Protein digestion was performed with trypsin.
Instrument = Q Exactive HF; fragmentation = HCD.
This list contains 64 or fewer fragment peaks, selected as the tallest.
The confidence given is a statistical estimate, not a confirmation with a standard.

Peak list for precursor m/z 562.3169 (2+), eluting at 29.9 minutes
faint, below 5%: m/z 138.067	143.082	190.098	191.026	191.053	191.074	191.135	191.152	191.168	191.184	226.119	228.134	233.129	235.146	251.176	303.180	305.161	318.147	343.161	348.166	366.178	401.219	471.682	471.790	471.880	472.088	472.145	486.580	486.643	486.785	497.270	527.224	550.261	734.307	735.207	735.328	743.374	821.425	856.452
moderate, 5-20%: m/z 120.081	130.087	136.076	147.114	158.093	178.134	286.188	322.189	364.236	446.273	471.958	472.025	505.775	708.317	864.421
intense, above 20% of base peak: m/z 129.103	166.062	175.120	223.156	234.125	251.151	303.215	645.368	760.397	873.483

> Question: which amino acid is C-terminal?
Arginine, i.e. R.

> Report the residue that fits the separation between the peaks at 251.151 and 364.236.
Spacing 113.085 -> leucine or isoleucine (L/I), residue mass 113.084.

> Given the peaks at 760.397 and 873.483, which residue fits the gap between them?
Delta = 113.086; match: leucine or isoleucine (L/I) (residue mass 113.084).

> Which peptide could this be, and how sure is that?
IHLDNLDKR (secure)

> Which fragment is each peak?
y1-NH3 158.09, y1 175.12, a2 223.16, internal NL 228.13, b2 251.15, y2-NH3 286.19, y2 303.22, internal LDN 343.16, b3 364.24, internal HLD 366.18, y3-NH3 401.22, y8++ 505.78, y5 645.37, y6-NH3 743.37, y6 760.40, b7 821.43, y7-NH3 856.45, y7 873.48